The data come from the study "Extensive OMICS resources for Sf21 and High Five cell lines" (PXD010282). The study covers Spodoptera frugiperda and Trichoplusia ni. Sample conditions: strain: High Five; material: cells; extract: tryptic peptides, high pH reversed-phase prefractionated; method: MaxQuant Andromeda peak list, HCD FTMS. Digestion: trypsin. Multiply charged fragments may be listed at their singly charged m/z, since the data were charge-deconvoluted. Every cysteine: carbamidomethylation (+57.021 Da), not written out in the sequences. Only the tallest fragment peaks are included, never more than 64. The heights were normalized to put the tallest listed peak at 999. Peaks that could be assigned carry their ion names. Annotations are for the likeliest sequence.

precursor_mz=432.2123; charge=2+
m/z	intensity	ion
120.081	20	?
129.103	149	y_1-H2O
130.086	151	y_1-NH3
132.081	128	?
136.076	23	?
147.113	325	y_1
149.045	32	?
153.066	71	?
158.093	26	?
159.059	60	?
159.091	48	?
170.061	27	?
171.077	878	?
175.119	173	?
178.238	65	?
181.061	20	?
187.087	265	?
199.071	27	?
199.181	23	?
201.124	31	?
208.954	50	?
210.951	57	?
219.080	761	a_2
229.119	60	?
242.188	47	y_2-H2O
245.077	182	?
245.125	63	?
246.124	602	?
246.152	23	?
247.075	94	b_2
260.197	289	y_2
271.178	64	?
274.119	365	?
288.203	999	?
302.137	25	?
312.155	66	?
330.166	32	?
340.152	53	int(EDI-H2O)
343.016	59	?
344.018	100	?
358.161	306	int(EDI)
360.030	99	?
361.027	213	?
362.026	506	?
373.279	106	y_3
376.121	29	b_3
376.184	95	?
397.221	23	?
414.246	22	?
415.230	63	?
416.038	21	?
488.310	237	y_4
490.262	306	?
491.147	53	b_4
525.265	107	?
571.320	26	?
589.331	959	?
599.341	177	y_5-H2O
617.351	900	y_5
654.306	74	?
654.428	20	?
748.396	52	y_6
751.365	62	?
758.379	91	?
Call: DMEDIIK (0.99)
Chemical formula: C36H62N8O14S
Calculated mass: 862.4106 Da
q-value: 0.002
Order not shown by the fragments: none